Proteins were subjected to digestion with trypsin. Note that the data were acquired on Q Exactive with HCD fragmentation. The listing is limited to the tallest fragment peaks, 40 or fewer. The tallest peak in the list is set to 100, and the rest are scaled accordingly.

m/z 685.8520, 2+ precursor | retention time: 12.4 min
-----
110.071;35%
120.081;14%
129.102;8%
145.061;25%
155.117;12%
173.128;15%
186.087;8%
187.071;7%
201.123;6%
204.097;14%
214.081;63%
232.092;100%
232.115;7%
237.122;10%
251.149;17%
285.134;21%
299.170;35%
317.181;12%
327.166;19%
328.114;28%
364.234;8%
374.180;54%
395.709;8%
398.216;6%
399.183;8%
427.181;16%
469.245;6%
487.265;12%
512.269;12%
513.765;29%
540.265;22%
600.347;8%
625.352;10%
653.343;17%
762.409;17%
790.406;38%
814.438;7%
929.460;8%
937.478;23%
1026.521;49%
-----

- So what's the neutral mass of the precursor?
  It is 1369.689 Da, since (m/z − 1.00728) × 2 gives that value.

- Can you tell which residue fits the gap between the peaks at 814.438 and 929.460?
  Spacing 115.022 -> aspartate (D), residue mass 115.027.

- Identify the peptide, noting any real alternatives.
  SGSLPDDVLLHFA (very strong, 99%)

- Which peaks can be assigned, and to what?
  * 237.122 = y2+
* 374.180 = y3+
* 487.265 = y4+
* 600.347 = y5+
* 814.438 = y7+
* 929.460 = y8+
* 1026.521 = y9+
* 513.765 = y9++
* 145.061 = b2+
* 232.092 = b3+
* 214.081 = b3-H2O+
* 327.166 = b4-H2O+
* 204.097 = a3+
* 173.128 = int SL-CO
* 201.123 = int SL
* 251.149 = int LH
* 285.134 = int HF
* 328.114 = int PDD
* 364.234 = int LLH
* 398.216 = int LHF
* 427.181 = int PDDV
* 540.265 = int PDDVL
* 653.343 = int PDDVLL
* 110.071 = imm. H
* 120.081 = imm. F